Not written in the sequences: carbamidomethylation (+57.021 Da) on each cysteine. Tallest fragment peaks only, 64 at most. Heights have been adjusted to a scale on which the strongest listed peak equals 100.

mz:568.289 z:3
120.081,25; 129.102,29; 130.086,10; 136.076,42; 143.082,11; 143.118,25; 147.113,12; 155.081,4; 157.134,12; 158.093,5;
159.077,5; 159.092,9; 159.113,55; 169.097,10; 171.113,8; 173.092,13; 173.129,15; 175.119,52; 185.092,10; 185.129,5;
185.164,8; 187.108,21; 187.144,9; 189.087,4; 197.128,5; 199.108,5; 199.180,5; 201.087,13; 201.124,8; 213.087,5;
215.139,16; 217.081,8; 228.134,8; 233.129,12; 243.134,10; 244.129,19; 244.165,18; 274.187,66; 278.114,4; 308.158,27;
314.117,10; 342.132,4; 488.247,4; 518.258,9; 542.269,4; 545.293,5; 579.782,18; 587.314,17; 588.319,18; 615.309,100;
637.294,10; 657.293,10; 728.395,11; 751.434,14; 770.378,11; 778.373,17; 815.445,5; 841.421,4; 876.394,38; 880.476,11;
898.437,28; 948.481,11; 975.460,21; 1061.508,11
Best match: KSDTLSEDVLPEDVR [very high, 99%]
Modified residues: none | Chemical formula: C71H119N19O29 | Calculated monoisotopic mass: 1701.8421 Da | Matched intensity: 36% | Bond coverage: 7 of 14 | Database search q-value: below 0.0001 | Source protein: Holliday junction branch migration complex subunit RuvB (ruvB, Q1D2J8) | Taxon: Myxococcus xanthus
Labelled peaks: y1-NH3+ (158.09) | y1+ (175.12) | b2-NH3+ (199.11) | y2+ (274.19) | y5++ (308.16) | int(PED) (342.13) | y4+ (518.26) | b5+ (545.29) | y10++ (579.78) | y5+ (615.31) | y6+ (728.40) | b8+ (876.39) | b9+ (975.46)
Another precursor seems to contribute: EAMVDPYGALDTHER (3+, m/z 568.60): b2+ (201.09) | y4+ (542.27) | y5+ (657.29) | y6+ (770.38) | y7+ (841.42) | y8+ (898.44) | y9+ (1061.51)

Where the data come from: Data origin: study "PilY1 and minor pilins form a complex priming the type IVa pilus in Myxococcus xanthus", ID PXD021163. Sample from Myxococcus xanthus DK 1622. The sample: strain: DK1622 derivative. Digestion of the proteins employed trypsin. The mass spectrometer used for acquisition was Q Exactive.